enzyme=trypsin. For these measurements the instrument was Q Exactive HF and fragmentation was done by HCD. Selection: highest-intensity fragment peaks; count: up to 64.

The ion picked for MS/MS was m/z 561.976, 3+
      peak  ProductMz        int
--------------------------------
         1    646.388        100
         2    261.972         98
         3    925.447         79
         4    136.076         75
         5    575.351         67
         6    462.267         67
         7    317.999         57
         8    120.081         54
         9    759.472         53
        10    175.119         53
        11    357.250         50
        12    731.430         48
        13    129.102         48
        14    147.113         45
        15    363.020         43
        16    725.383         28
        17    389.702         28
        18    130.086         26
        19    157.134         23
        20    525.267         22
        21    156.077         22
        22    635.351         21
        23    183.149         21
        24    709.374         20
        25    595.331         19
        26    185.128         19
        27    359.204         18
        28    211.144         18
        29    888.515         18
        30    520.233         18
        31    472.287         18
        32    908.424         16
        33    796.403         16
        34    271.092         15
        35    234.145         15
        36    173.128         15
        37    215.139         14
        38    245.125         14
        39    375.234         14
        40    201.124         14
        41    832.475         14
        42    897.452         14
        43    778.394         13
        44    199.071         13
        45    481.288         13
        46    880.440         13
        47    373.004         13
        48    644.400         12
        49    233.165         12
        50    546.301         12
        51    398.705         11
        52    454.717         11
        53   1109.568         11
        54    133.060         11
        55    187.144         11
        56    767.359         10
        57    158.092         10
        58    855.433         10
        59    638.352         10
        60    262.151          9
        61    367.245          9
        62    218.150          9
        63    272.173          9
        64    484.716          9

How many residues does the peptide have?
Residues: 15.

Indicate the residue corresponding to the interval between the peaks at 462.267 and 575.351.
Subtraction gives 113.084, which matches the residue mass of leucine or isoleucine (L/I) (113.084).

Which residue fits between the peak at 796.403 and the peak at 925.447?
Subtraction gives 129.044, which matches the residue mass of glutamate (E) (129.043).

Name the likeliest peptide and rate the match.
RPLNNNSEIALSLSR
Conf.: 0.99

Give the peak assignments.
175.119 is y(1); 262.151 is y(2); 375.234 is y(3); 462.267 is y(4); 575.351 is y(5); 646.388 is y(6); 759.472 is y(7); 888.515 is y(8); 367.245 is b(3); 481.288 is b(4); 595.331 is b(5); 709.374 is b(6); 796.403 is b(7); 398.705 is b(7)²⁺; 925.447 is b(8); 1109.568 is b(10); 158.092 is y(1)-NH3; 245.125 is y(2)-NH3; 778.394 is b(7)-H2O; 389.702 is b(7)-H2O²⁺; 908.424 is b(8)-NH3; 454.717 is b(8)-NH3²⁺; 897.452 is a(8)

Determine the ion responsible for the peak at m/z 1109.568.
The signal at m/z 1109.568 corresponds to b(10), namely the first 10 residues (RPLNNNSEIA), charge 1+.